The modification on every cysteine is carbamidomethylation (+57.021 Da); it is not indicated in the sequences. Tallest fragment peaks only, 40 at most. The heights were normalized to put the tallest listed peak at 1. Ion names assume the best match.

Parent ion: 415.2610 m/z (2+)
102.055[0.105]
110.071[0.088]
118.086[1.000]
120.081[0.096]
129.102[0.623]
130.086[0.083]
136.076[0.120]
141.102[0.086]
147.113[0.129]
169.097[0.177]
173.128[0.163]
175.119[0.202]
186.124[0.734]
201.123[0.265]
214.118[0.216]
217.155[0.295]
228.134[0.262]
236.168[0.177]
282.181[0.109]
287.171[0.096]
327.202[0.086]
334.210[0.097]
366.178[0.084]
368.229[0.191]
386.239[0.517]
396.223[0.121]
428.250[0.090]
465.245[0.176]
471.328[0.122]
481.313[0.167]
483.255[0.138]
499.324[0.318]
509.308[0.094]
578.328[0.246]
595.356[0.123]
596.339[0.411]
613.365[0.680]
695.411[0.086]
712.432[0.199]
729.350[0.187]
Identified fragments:
- y1, 118.086
- b2, 186.124
- b6, 613.365
- b4, 386.239
- b6-NH3, 596.339
- b5, 499.324
- y2, 217.155
- internal TV, 201.123
- internal IN, 228.134
- internal NV, 214.118
- b7, 712.432
- b4-H2O, 368.229
- b2-NH3, 169.097
- b5-H2O, 481.313
- internal TV-CO, 173.128
- b6-H2O, 595.356
- a5, 471.328
- b3, 287.171
- internal TVIN, 428.250
- internal VIN, 327.202
- b7-NH3, 695.411
Assignment: GKTVINVV
Probability: 99%
Theoretical neutral mass: 828.5069 Da | Precursor mass error: +0.7 ppm | Share of listed intensity explained: 68% | Bonds covered: 6 of 7 | Species: Homo sapiens | Precursor neutral mass: 828.507 Da

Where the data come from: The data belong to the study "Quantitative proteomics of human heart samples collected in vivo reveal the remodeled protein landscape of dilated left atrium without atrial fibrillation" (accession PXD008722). The material is from Homo sapiens. Conditions of this sample: material: right atrium biopsy; clinical group: mitral valve regurgitation; fraction: 8. Protease used: trypsin. Fragment spectra were generated by HCD and measured on Q Exactive.